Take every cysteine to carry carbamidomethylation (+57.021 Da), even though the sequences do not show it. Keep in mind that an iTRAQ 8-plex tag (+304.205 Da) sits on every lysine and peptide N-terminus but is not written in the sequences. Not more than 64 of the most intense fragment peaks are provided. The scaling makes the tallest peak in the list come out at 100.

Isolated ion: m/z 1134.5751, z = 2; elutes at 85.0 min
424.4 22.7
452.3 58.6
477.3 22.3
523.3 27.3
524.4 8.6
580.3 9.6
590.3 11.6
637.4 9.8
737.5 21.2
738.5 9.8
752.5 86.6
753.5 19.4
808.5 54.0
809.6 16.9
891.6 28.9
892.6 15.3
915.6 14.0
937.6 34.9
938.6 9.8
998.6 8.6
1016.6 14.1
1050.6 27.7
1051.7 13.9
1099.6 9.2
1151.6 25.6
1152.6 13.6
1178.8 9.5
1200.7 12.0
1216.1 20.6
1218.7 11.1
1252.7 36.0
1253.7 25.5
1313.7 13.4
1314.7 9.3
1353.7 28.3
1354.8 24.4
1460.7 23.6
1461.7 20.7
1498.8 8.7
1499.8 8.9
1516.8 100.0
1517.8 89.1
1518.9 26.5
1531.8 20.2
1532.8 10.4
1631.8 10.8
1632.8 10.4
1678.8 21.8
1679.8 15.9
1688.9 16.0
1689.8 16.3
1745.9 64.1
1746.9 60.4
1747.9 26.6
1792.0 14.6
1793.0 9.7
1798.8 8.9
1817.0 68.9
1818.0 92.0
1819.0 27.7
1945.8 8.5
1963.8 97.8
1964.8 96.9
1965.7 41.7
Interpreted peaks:
* 477.3 = y5
* 590.3 = y6 +I
* 737.5 = y7 +F
* 808.5 = y8 +A
* 937.6 = y9 +E
* 1050.6 = y10 +L
* 1151.6 = y11 +T
* 1252.7 = y12 +T
* 1353.7 = y13 +T
* 1516.8 = y14 +Y
* 1631.8 = y15 +D
* 1688.9 = y16 +G
* 1745.9 = y17 +G
* 1817.0 = y18 +A
* 452.3 = b1 +F
* 523.3 = b2 +A
* 580.3 = b3 +G
* 637.4 = b4 +G
* 752.5 = b5 +D
* 1016.6 = b7 +YT
* 1218.7 = b9 +TT
* 1460.7 = b11 +LE
* 1531.8 = b12 +A
* 1678.8 = b13 +F
* 1792.0 = b14 +I
* 1498.8 = y14-18
* 1499.8 = y14-17
* 1798.8 = y18-18
* 998.6 = b7-18
* 1099.6 = b8-18
* 1200.7 = b9-18
* 1313.7 = b10-18
* 424.4 = a1
* 524.4 = b2+i
* 738.5 = y7+i
* 753.5 = b5+i
* 809.6 = y8+i
* 938.6 = y9+i
* 1051.7 = y10+i
* 1152.6 = y11+i
* 1253.7 = y12+i
* 1314.7 = b10-18+i
* 1354.8 = y13+i
* 1461.7 = b11+i
* 1517.8 = y14+i
* 1532.8 = b12+i
* 1632.8 = y15+i
* 1679.8 = b13+i
* 1689.8 = y16+i
* 1746.9 = y17+i
* 1793.0 = b14+i
* 1818.0 = y18+i
Top candidate: FAGGDYTTTLEAFISASGR
Assignment confidence: 99%
Chemical formula: C94[13C]7H154N25[15N]O33; Calculated monoisotopic mass: 2267.1377 Da; Precursor mass error: -0.9 ppm; Explained intensity: 77%; Bond coverage: 14 of 18; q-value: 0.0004; Protein match: Bifunctional glutamate/proline--tRNA ligase (Eprs1, A0A8I6GJ92); Position in protein: 1223-1241

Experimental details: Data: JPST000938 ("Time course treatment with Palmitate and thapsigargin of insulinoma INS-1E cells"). The sample derives from Rattus rattus. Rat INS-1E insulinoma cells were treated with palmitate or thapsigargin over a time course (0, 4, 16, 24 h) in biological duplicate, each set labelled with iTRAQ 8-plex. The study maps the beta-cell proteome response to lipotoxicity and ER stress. Proteins digested, iTRAQ 8-plex labelled, pooled, fractionated by liquid chromatography (fractions each run separately), analysed by LC-MS/MS on LTQ Orbitrap Velos. Protein digestion was performed with trypsin. Recorded with CID fragmentation (instrument: LTQ Orbitrap Velos). MS2 resolution: low (0.5 m/z tolerance).